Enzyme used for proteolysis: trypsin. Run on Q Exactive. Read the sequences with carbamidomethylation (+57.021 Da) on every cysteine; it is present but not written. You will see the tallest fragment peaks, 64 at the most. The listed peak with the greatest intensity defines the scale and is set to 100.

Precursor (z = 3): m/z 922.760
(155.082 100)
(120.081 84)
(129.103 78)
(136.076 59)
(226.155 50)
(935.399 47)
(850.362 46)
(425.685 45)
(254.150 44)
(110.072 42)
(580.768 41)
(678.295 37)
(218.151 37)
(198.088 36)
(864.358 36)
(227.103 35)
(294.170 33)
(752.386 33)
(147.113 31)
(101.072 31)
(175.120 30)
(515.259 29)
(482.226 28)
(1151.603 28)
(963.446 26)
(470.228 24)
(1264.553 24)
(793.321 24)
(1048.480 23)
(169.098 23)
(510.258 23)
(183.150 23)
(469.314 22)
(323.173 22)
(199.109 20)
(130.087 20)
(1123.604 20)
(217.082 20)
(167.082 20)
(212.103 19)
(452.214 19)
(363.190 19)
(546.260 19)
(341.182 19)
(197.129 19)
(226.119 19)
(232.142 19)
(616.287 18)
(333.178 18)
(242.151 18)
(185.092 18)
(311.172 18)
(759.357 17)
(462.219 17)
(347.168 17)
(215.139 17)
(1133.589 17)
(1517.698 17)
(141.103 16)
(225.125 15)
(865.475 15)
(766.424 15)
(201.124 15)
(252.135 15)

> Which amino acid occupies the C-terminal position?
That is lysine (K).

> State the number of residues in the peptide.
Length: 25 residues.

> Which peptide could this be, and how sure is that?
RHS[Phospho]FLELQSAPGVSELAADSEEDAK
Match probability: 99%

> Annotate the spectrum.
147.113 (y1), 218.151 (y2), 333.178 (y3), 462.219 (y4), 678.295 (y6), 793.321 (y7), 864.358 (y8), 935.399 (y9), 1048.480 (y10), 1264.553 (y12), 1517.698 (y15), 759.357 (y15++), 294.170 (b2), 850.362 (b6), 425.685 (b6++), 963.446 (b7), 482.226 (b7++), 546.260 (b8++), 129.103 (y1-H2O), 130.087 (y1-NH3), 201.124 (y2-NH3), 363.190 (b3-H3PO4), 510.258 (b4-H3PO4), 752.386 (b6-H3PO4), 865.475 (b7-H3PO4), 580.768 (b9-H2O++), 1151.603 (b10-H3PO4), 616.287 (b10-H2O++), 141.103 (internal AP-CO), 155.082 (internal PG), 169.098 (internal AP), 217.082 (internal SE), 226.119 (internal APG), 242.151 (internal LQ), 254.150 (internal PGV), 341.182 (internal PGVS), 470.228 (internal PGVSE), 101.072 (imm Q), 110.072 (imm H), 120.081 (imm F)

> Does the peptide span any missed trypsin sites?
1 (after R1).